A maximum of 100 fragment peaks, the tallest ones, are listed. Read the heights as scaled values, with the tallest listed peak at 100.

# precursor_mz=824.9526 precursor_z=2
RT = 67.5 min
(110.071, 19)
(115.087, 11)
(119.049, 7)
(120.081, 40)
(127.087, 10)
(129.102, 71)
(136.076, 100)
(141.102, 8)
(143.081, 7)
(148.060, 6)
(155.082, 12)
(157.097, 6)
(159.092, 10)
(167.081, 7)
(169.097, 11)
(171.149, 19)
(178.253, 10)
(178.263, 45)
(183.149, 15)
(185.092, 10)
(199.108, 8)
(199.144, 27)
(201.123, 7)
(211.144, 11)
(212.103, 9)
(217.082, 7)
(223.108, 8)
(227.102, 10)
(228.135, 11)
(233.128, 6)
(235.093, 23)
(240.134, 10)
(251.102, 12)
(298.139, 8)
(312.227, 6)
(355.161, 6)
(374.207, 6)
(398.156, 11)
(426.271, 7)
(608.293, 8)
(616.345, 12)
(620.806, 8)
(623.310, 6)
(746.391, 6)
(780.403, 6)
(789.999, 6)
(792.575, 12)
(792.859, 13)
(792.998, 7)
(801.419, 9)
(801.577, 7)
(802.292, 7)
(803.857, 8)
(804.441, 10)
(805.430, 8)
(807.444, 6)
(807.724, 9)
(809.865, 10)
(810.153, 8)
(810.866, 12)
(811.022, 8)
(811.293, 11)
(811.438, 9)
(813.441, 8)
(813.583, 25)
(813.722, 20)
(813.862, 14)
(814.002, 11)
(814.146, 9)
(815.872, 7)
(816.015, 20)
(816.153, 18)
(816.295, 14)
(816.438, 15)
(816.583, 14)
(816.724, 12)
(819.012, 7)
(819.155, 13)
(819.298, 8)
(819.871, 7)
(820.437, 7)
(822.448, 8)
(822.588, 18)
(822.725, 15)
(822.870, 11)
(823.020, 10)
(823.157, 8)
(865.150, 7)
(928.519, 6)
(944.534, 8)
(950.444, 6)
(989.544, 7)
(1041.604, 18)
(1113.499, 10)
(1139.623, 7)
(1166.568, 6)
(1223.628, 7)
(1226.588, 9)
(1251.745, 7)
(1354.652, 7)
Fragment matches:
* 148.060 = y1
* 235.093 = y2
* 398.156 = y3
* 608.293 = y5
* 1223.628 = y10
* 199.144 = b2
* 312.227 = b3
* 426.271 = b4
* 928.519 = b8
* 1041.604 = b9
* 1251.745 = b11
* 217.082 = y2-H2O
* 171.149 = a2
* 816.438 = precursor-NH3²⁺
* 374.207 = internal PIY
* 616.345 = internal PYKNL
* 136.076 = imm(Y)
Proposed sequence: VVINPYKNLPIYSE, 99%
PTMs: none
Error: +2.1 ppm
Share of listed intensity explained: 23%
Measured neutral mass: 1647.891 Da
Residues whose order the peaks leave open: P5-N8, P10-I11

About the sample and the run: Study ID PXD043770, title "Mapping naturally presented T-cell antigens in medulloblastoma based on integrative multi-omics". The biological source of the sample is Homo sapiens. The sample: material: brain tumor tissue; clinical group: medulloblastoma; extract: HLA class II immunoprecipitation (Tü39 and L243). No enzymatic digestion preceded the measurement of these peptides. Peptides were fragmented with HCD and the spectra were recorded on Orbitrap Fusion Lumos.